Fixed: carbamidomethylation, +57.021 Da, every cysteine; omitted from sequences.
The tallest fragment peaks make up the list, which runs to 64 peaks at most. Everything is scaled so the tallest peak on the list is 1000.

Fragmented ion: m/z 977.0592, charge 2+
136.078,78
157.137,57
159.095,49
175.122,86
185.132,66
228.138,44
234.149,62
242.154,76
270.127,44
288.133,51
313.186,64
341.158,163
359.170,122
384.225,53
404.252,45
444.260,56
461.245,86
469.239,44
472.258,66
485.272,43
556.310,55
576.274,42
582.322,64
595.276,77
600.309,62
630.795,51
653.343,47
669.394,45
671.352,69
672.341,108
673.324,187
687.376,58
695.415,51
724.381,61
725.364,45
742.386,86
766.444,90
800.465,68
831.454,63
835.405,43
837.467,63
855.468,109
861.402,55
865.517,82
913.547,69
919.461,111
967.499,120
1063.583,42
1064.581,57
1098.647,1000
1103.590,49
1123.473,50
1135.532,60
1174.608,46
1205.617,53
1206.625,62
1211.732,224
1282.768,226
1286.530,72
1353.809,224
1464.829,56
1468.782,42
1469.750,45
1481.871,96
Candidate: WTALQAALPATAQLLAVSK, probability 99%
PTMs: none
Theoretical neutral mass: 1952.1095 Da
Error: -2.9 ppm
Share of listed intensity explained: 57%
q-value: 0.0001
Observed mass: 1952.104 Da
Fragment annotation:
ion	m/z
y2	234.149
y4	404.252
y11	1098.647
y12	1211.732
y13	1282.768
y14	1353.809
y15	1481.871
b2	288.133
b3	359.170
b4	472.258
b5	600.309
b6	671.352
b7	742.386
b8	855.468
y15-NH3	1464.829
b2-H2O	270.127
b3-H2O	341.158
b6-H2O	653.343
b7-H2O	724.381
b7-NH3	725.364
b8-H2O	837.467
a1	159.095
a4	444.260
internal ALQ	313.186
internal ALQA	384.225
internal PATAQ	469.239
internal PATAQL	582.322

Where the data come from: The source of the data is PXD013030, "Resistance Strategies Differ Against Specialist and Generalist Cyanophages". Sample details: organism: Synechococcus; treatment: cyanophage infection. Enzyme used for proteolysis: trypsin. The instrument in this experiment was Q Exactive; ions were fragmented by HCD.